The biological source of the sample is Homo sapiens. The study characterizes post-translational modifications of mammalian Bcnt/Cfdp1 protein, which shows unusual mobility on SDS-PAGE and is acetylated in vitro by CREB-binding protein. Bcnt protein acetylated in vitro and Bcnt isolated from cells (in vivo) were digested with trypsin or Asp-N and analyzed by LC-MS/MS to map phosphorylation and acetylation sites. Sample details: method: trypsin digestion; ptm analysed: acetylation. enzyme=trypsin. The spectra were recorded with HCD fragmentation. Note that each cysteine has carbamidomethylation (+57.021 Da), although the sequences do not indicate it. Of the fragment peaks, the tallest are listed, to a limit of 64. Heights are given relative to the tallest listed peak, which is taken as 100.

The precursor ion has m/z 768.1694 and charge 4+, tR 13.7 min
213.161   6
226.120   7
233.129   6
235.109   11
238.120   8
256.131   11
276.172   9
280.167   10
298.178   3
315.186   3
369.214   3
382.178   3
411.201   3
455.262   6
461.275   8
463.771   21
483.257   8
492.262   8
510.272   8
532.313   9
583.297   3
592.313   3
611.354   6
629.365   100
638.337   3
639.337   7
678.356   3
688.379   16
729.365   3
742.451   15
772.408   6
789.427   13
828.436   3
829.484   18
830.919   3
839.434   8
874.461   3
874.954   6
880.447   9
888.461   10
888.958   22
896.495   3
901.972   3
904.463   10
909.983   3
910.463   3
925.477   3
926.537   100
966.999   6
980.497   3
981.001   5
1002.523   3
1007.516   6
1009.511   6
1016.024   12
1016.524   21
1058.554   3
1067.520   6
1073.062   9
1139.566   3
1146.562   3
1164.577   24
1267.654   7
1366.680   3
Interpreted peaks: y5 (461.275), y6 (532.313), y7 (629.365), y7²⁺ (315.186), y8 (742.451), y9 (829.484), y10 (926.537), y10²⁺ (463.771), b2 (235.109), b3 (382.178), b4 (510.272), b5 (638.337), b8 (1009.511), b15²⁺ (888.461), b17²⁺ (980.497), b18²⁺ (1016.024), y7-H2O (611.354), y10-NH3²⁺ (455.262), b4-H2O (492.262), b18-NH3²⁺ (1007.516), internal PQ (226.120), internal PSA-H2O (238.120), internal PSA (256.131), internal FK (276.172), internal LPS-H2O (280.167), internal LPS (298.178), internal PSAL (369.214), internal PQAN (411.201), internal EKPQ (483.257), b17²⁺+i (981.001), b18²⁺+i (1016.524)
Suggested sequence: SFFKQNEKEKPQANVPSALPSLPAGSGLK - firm
Mods: none | Molecular formula: C138H221N37O42 | Theoretical neutral mass: 3068.6295 Da | Precursor error: +6.2 ppm | Share of listed intensity explained: 68% | Organism: Homo sapiens | Observed mass: 3068.648 Da